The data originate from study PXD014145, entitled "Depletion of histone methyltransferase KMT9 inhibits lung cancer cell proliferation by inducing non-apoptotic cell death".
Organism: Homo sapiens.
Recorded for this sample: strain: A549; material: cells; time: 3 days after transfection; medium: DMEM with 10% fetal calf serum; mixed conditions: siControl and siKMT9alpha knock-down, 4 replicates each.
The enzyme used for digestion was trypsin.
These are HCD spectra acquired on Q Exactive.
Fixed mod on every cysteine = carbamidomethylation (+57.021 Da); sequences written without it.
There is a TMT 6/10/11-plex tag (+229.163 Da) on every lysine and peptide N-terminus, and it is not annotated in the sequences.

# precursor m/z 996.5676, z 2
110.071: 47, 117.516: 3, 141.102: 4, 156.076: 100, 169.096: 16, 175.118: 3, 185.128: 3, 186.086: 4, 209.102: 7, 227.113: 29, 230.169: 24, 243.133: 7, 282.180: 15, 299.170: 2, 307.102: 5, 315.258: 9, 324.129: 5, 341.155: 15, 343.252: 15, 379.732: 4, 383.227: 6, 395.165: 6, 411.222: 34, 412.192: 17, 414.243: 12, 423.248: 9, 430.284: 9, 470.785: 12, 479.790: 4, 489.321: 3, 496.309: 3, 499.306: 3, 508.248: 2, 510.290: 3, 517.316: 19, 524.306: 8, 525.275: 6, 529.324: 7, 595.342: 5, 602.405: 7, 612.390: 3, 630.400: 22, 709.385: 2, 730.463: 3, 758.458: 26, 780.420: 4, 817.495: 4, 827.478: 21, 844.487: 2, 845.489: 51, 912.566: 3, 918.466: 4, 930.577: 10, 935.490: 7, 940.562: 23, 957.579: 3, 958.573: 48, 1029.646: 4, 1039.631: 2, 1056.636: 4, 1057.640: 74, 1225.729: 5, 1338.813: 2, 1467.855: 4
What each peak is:
* 156.08 = y_1+ +H
* 227.11 = y_2+ +A
* 341.16 = y_3+ +N
* 412.19 = y_4+ +A
* 525.28 = y_5+ +I
* 935.49 = y_9+
* 343.25 = b_1+ +I
* 430.28 = b_2+ +S
* 517.32 = b_3+ +S
* 630.40 = b_4+ +I
* 758.46 = b_5+ +Q
* 845.49 = b_6+ +S
* 958.57 = b_7+ +I
* 1057.64 = b_8+ +V
* 1225.73 = b_10+ +PA
* 1338.81 = b_11+ +L
* 1467.86 = b_12+ +E
* 209.10 = y_2-H2O+
* 324.13 = y_3-NH3+
* 395.17 = y_4-NH3+
* 508.25 = y_5-NH3+
* 918.47 = y_9-NH3+
* 499.31 = b_3-H2O+
* 612.39 = b_4-H2O+
* 827.48 = b_6-H2O+
* 940.56 = b_7-H2O+
* 1039.63 = b_8-H2O+
* 315.26 = a_1+
* 489.32 = a_3+
* 602.41 = a_4+
* 730.46 = a_5+
* 817.50 = a_6+
* 930.58 = a_7+
* 1029.65 = a_8+
* 141.10 = internal PA-CO
* 169.10 = internal PA
* 185.13 = internal AL
* 186.09 = internal AN
* 243.13 = internal LE
* 282.18 = internal PAL
* 299.17 = internal IAN
* 411.22 = internal PALE
* 524.31 = internal PALEI
* 595.34 = internal PALEIA
* 110.07 = H immonium
* 230.17 = intact tag
Rank 1: ISSIQSIVPALEIANAH
Certainty: very strong
Chemical formula: C86[13C]4H151N22[15N]O27 | Theoretical neutral mass: 1991.1254 Da | Precursor error: -2.4 ppm | Bond coverage: 15 of 16 | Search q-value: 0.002 | Protein match: 60 kDa heat shock protein, mitochondrial (HSPD1, P10809) | Neutral mass: 1991.121 Da | Termini: one end was not made by the enzyme